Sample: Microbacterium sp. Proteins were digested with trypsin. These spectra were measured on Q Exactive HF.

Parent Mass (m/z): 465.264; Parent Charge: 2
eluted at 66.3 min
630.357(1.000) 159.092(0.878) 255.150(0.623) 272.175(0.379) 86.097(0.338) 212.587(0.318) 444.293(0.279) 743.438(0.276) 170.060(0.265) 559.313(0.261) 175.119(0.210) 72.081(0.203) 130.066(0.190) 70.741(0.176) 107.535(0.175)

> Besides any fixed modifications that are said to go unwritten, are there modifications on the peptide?
The answer is no.

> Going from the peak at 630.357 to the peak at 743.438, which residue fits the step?
Taking the difference yields 113.081, in agreement with leucine or isoleucine (L/I), residue mass 113.084.

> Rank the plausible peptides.
WLADAVVR [99%]

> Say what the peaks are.
imm(V) = 72.081; imm(L/I) = 86.097; imm(W) = 159.092; y1 = 175.119; a2 = 272.175; y4 = 444.293; y6 = 630.357; y7 = 743.438